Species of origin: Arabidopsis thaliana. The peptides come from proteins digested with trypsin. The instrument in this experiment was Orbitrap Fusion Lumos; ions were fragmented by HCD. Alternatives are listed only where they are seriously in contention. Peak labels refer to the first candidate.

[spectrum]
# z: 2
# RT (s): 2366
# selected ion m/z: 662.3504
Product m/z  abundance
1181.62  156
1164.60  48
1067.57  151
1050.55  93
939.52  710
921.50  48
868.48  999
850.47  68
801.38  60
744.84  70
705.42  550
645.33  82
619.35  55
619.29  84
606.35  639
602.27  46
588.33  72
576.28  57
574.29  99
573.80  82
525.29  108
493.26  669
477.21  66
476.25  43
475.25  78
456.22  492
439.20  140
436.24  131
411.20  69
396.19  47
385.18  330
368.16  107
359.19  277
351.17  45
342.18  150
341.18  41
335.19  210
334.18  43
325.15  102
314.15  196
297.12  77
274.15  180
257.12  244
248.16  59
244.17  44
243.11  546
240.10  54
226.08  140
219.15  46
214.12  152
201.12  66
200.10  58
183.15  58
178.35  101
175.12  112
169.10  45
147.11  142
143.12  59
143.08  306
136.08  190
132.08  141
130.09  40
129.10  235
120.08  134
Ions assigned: 147.11 -> y1; 248.16 -> y2; 335.19 -> y3; 436.24 -> y4; 493.26 -> y5; 606.35 -> y6; 705.42 -> y7; 868.48 -> y8; 939.52 -> y9; 1067.57 -> y10; 1181.62 -> y11; 143.08 -> b1; 257.12 -> b2; 385.18 -> b3; 456.22 -> b4; 619.29 -> b5; 129.10 -> y1-H2O; 130.09 -> y1-NH3; 475.25 -> y5-H2O; 588.33 -> y6-H2O; 850.47 -> y8-H2O; 921.50 -> y9-H2O; 1050.55 -> y10-NH3; 525.29 -> y10-H2O^2; 1164.60 -> y11-NH3; 240.10 -> b2-NH3; 368.16 -> b3-NH3; 439.20 -> b4-NH3; 200.10 -> int QA; 243.11 -> int NQ; 314.15 -> int NQA; 334.18 -> int AYV; 359.19 -> int IGTS; 477.21 -> int NQAY; 136.08 -> immonium Y
Best match: [Carbamyl]-VNQAYVIGTSTK (prob. 0.85)
Modifications: carbamylation on the N-terminus
Chemical formula: C57H94N16O20
Matched intensity: 78%
Backbone bonds with an ion: 11 of 11
Neutral mass: 1322.686 Da